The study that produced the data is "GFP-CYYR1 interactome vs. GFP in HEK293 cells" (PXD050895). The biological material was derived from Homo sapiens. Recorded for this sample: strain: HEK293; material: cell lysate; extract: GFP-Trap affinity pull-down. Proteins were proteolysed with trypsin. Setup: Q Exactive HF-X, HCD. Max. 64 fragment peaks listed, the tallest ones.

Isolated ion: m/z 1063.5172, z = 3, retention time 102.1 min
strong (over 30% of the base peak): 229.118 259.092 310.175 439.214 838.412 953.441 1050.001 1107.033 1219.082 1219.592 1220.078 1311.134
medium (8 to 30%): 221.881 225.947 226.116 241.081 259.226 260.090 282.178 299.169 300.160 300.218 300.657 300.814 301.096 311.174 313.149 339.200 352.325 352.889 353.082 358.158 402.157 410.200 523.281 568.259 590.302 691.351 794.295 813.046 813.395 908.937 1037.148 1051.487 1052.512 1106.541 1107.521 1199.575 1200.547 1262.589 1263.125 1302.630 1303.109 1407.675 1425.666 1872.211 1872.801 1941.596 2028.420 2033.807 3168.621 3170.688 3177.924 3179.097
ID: (pyro)-QVVEEPSPQLPADRFSPEFVDFTAQCLR
Confidence: fairly high, 90%
Modifications: cyclisation to pyroglutamate on the N-terminus; Formula: C143H214N36O45S; Precursor mass error: +0.4 ppm; Cleavages seen: 14 of 27; Protein match: Dual specificity mitogen-activated protein kinase kinase 3 (MAP2K3, P46734); Species: Homo sapiens; Measured neutral mass: 3187.530 Da; Order not shown by the fragments: Q1-V3, P8-Q9, P11-S16, P17-E18, A24-R28
Fragment annotation: 590.302 is y5+, 691.351 is y6+, 838.412 is y7+, 953.441 is y8+, 1052.512 is y9+, 1199.575 is y10+, 1425.666 is y12+, 1050.001 is y18++, 1106.541 is y19++, 1219.082 is y21++, 1262.589 is y22++, 1311.134 is y23++, 310.175 is b3+, 439.214 is b4+, 568.259 is b5+, 1407.675 is y12-H2O+, 1302.630 is y23-NH3++, 282.178 is a3+, 313.149 is int(SPQ), 339.200 is int(PQL), 358.158 is int(VEE), 410.200 is int(PSPQ), 523.281 is int(PSPQL), 1219.592 is y21++ M+1